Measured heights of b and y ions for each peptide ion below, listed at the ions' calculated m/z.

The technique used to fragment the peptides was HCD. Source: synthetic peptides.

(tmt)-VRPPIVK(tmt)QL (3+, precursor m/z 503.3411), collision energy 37
132.102 (0.067) y(1); 243.174 (0.167) b(2)^2
260.160 (0.117) y(2); 291.700 (0.033) b(3)^2
329.239 (0.183) b(1); 340.226 (0.067) b(4)^2
396.768 (0.133) b(5)^2; 446.303 (0.133) b(6)^2
463.815 (0.067) y(6)^2; 485.340 (0.300) b(2)
512.342 (0.400) y(7)^2; 582.393 (0.067) b(3)
590.392 (0.100) y(8)^2; 617.418 (1.000) y(3)
624.931 (0.117) b(7)^2; 716.487 (0.733) y(4)
792.529 (0.083) b(5); 829.571 (0.083) y(5)
891.598 (0.200) b(6); 926.624 (0.100) y(6)
1023.676 (0.267) y(7)

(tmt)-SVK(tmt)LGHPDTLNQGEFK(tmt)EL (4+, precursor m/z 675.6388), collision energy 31
431.596 (0.474) b(8)^3; 465.278 (0.368) b(9)^3
472.321 (0.105) b(5)^2; 502.973 (0.158) b(10)^3
540.850 (1.000) b(6)^2; 540.987 (0.421) b(11)^3
583.674 (0.421) b(12)^3; 602.681 (0.263) b(13)^3
618.402 (0.368) y(3); 645.695 (0.211) b(14)^3
646.890 (0.316) b(8)^2; 697.414 (0.158) b(9)^2
753.956 (0.158) b(10)^2; 765.471 (0.421) y(4)
810.977 (0.316) b(11)^2; 894.513 (0.158) y(5)
951.535 (0.368) y(6); 1079.593 (0.053) y(7)
1193.636 (0.105) y(8)

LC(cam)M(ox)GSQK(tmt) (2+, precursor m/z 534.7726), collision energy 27
274.122 (0.550) b(2); 376.276 (0.460) y(1)
398.215 (0.330) y(5)^2; 421.157 (0.100) b(3)
478.231 (0.820) y(6)^2; 504.334 (0.360) y(2)
565.211 (0.050) b(5); 591.366 (0.250) y(3)
648.388 (1.000) y(4); 795.423 (0.740) y(5)

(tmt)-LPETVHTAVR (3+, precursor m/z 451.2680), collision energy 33
175.119 (0.400) y(1); 274.187 (0.060) y(2)
292.169 (0.590) y(5)^2; 341.703 (0.030) y(6)^2
343.254 (0.670) b(1); 345.224 (0.240) y(3)
392.227 (0.030) y(7)^2; 446.272 (1.000) y(4)
453.766 (0.060) b(6)^2; 504.290 (0.090) b(7)^2
505.275 (0.120) y(9)^2; 569.350 (0.590) b(3)
583.331 (0.810) y(5); 670.397 (0.860) b(4)
682.399 (0.090) y(6); 769.466 (0.410) b(5)
783.447 (0.100) y(7); 1009.543 (0.020) y(9)

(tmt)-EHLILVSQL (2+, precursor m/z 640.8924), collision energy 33
132.102 (0.020) y(1); 260.160 (0.100) y(2)
347.193 (0.140) y(3); 359.213 (0.030) b(1)
361.724 (0.850) b(4)^2; 418.266 (1.000) b(5)^2
446.261 (0.020) y(4); 467.800 (0.170) b(6)^2
496.272 (0.180) b(2); 511.316 (0.100) b(7)^2
559.345 (0.020) y(5); 575.345 (0.040) b(8)^2
609.356 (0.430) b(3); 722.440 (0.490) b(4)
835.524 (0.410) b(5); 934.592 (0.220) b(6)
1021.624 (0.070) b(7)

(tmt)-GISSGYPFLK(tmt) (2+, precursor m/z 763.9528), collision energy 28
287.192 (0.180) b(1); 376.276 (0.750) y(1)
400.276 (0.580) b(2); 487.308 (0.250) b(3)
489.360 (0.230) y(2); 574.340 (0.160) b(4)
631.361 (0.210) b(5); 636.428 (0.050) y(3)
733.481 (1.000) y(4); 794.425 (0.810) b(6)
891.477 (0.020) b(7); 896.544 (0.060) y(5)
953.566 (0.110) y(6); 1038.546 (0.100) b(8)
1040.598 (0.080) y(7); 1127.630 (0.200) y(8)
1151.630 (0.130) b(9); 1240.714 (0.030) y(9)

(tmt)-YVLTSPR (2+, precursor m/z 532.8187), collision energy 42
175.119 (0.955) y(1); 272.172 (0.500) y(2)
359.204 (0.167) y(3); 393.234 (0.818) b(1)
460.251 (0.182) y(4); 492.302 (1.000) b(2)
573.336 (0.242) y(5); 605.386 (0.651) b(3)
672.404 (0.348) y(6); 706.434 (0.409) b(4)
793.466 (0.227) b(5)

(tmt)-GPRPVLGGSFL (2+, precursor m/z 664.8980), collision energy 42
132.102 (0.341) y(1); 279.170 (0.906) y(2)
287.192 (0.400) b(1); 366.202 (0.071) y(3)
368.737 (0.259) b(5)^2; 425.279 (0.165) b(6)^2
453.790 (0.247) b(7)^2; 480.245 (0.047) y(5)
482.301 (0.600) b(8)^2; 525.817 (1.000) b(9)^2
540.346 (0.271) b(3); 593.329 (0.059) y(6)
599.351 (0.247) b(10)^2; 637.398 (0.035) b(4)
736.467 (0.118) b(5); 789.451 (0.106) y(8)
849.551 (0.082) b(6); 906.572 (0.094) b(7)
945.552 (0.012) y(9); 963.594 (0.224) b(8)
1042.604 (0.106) y(10); 1050.626 (0.329) b(9)
1197.694 (0.035) b(10)

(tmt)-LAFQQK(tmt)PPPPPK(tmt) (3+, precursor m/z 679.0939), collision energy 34
285.694 (0.040) y(3)^2; 334.221 (0.100) y(4)^2
343.254 (0.090) b(1); 376.276 (0.090) y(1)
382.747 (0.100) y(5)^2; 414.291 (0.060) b(2)
431.273 (0.200) y(6)^2; 473.328 (0.100) y(2)
561.360 (0.030) b(3); 570.381 (0.280) y(3)
587.871 (1.000) b(6)^2; 609.902 (0.050) y(7)^2
636.397 (0.230) b(7)^2; 667.434 (0.490) y(4)
673.932 (0.020) y(8)^2; 684.924 (0.030) b(8)^2
689.418 (0.060) b(4); 733.450 (0.020) b(9)^2
737.961 (0.030) y(9)^2; 764.487 (0.190) y(5)
811.495 (0.020) y(10)^2; 817.477 (0.060) b(5)
847.014 (0.060) y(11)^2; 861.540 (0.220) y(6)
1174.735 (0.110) b(6)

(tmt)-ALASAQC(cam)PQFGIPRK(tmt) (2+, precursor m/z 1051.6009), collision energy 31
301.207 (0.710) b(1); 376.276 (1.000) y(1)
414.291 (0.880) b(2); 485.328 (0.880) b(3)
572.361 (0.520) b(4); 586.361 (0.100) y(8)^2
629.430 (0.910) y(3); 643.398 (0.420) b(5)
742.514 (0.120) y(4); 771.456 (0.690) b(6)
799.535 (0.290) y(5); 863.967 (0.200) b(14)^2
901.501 (0.270) y(14)^2; 931.487 (0.830) b(7)
946.604 (0.130) y(6); 1156.598 (0.180) b(9)
1171.715 (0.980) y(8); 1331.745 (0.410) y(9)
1360.688 (0.140) b(11); 1459.804 (0.250) y(10)
1473.772 (0.340) b(12); 1530.841 (0.220) y(11)
1617.873 (0.290) y(12); 1688.910 (0.290) y(13)

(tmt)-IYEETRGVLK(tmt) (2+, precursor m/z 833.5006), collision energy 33
343.254 (0.750) b(1); 376.276 (1.000) y(1)
451.803 (0.440) y(6)^2; 489.360 (0.300) y(2)
506.318 (0.230) b(2); 516.324 (0.420) y(7)^2
580.845 (0.080) y(8)^2; 589.324 (0.100) b(8)^2
635.360 (0.390) b(3); 645.450 (0.440) y(4)
645.866 (0.240) b(9)^2; 662.377 (0.190) y(9)^2
764.403 (0.450) b(4); 902.598 (0.440) y(6)
1021.552 (0.220) b(6); 1031.641 (0.220) y(7)
1160.684 (0.230) y(8); 1177.641 (0.120) b(8)
1290.725 (0.190) b(9); 1323.747 (0.520) y(9)

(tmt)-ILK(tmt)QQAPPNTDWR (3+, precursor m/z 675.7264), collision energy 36
175.119 (0.200) y(1); 343.254 (0.110) b(1)
361.198 (1.000) y(2); 407.302 (0.070) b(3)^2
443.214 (0.050) y(7)^2; 456.338 (0.040) b(2)
471.331 (0.080) b(4)^2; 535.360 (0.360) b(5)^2
570.879 (0.430) b(6)^2; 619.405 (0.070) b(7)^2
724.953 (0.030) b(9)^2; 775.477 (0.010) b(10)^2
785.420 (0.040) y(11)^2; 788.369 (0.070) y(6)
813.596 (0.020) b(3); 832.990 (0.400) b(11)^2
841.962 (0.070) y(12)^2; 885.421 (0.290) y(7)
926.030 (0.060) b(12)^2; 941.655 (0.030) b(4)
956.458 (0.080) y(8); 1069.713 (0.090) b(5)
1084.517 (0.030) y(9); 1140.750 (0.140) b(6)
1212.576 (0.020) y(10)